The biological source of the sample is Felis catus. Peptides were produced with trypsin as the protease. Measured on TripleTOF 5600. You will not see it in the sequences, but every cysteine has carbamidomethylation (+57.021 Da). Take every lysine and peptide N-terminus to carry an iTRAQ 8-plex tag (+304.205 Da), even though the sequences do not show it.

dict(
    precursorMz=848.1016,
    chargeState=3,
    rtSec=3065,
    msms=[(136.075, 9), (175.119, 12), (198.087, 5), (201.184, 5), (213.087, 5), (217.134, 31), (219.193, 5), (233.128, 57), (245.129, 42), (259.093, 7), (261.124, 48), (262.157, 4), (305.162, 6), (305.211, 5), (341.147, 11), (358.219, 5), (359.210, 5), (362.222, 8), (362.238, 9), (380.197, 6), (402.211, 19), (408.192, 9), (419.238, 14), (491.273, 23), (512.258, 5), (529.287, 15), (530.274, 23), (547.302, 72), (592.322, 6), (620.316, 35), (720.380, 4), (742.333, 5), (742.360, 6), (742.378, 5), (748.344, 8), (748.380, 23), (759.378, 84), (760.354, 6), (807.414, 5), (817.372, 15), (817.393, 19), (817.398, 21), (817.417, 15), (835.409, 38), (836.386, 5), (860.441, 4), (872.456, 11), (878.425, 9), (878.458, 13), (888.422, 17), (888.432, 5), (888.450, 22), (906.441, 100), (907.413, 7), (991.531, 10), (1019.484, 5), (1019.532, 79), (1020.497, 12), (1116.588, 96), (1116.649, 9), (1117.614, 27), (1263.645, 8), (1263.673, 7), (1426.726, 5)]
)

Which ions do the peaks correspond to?
b6	906.441
b8	1116.588
y6	759.378
b7	1019.532
y4	547.302
PY-CO internal	233.128
PY internal	261.124
FP internal	245.129
b5	835.409
b3	620.316
FP-CO internal	217.134
b2	491.273
y4-NH3	530.274
b4	748.380
b5-H2O	817.398
y3-NH3	402.211
y4-H2O	529.287
y3	419.238
a6	878.458
y1	175.119
y7	872.456
PDQ internal	341.147
a7	991.531
PYF internal	408.192
b1	362.238
imm. Y	136.075
y10	1263.645
EE internal	259.093
y6-NH3	742.360
a3	592.322
y2-NH3	305.162
y6++	380.197
cleaved tag	305.211
PD internal	213.087
b10	1426.726
a5	807.414
b6-H2O	888.432
a4	720.380

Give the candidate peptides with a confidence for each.
GEEQSAIPYFPFIPDQPFR
Reliability: firm
Other contenders: none